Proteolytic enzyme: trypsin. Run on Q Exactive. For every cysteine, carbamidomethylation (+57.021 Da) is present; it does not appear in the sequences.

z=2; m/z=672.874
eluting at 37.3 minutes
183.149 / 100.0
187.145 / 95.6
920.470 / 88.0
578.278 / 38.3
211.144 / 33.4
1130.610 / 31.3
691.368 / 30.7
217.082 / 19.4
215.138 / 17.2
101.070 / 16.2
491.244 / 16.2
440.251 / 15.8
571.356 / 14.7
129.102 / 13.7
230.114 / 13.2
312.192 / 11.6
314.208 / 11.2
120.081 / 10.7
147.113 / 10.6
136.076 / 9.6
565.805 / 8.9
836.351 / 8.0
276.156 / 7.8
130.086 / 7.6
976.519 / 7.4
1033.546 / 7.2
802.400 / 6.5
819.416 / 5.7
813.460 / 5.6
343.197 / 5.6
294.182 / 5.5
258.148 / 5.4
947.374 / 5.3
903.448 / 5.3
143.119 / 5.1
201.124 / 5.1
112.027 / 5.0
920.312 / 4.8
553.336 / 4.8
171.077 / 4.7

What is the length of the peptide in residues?
12 residues.

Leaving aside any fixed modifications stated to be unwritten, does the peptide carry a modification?
No modification to report.

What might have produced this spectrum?
TLPITQISSQEK (0.99)

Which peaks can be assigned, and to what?
| m/z | ion |
|---|---|
| 101.070 | imm Q |
| 129.102 | y1-H2O |
| 130.086 | y1-NH3 |
| 147.113 | y1 |
| 183.149 | int. LP-CO |
| 187.145 | a2 |
| 201.124 | int. IS |
| 211.144 | int. LP |
| 215.138 | b2 |
| 230.114 | int. TQ |
| 258.148 | y2-H2O |
| 276.156 | y2 |
| 294.182 | b3-H2O |
| 312.192 | b3 |
| 343.197 | int. ITQ |
| 440.251 | int. PITQ |
| 491.244 | y4 |
| 553.336 | int. PITQI |
| 565.805 | y10++ |
| 578.278 | y5 |
| 691.368 | y6 |
| 802.400 | y7-NH3 |
| 819.416 | y7 |
| 903.448 | y8-NH3 |
| 920.470 | y8 |
| 1033.546 | y9 |
| 1130.610 | y10 |

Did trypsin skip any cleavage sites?
No, none.

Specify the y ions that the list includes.
y1, y2, y4, y5, y6, y7, y8, y9 and y10.

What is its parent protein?
OmpA protein (TPE_0484, S5ZSC2, Treponema pedis), residues 929 to 940.

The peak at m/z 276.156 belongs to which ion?
The ion at m/z 276.156 is y2, corresponding to the last 2 residues (EK), charge 1+.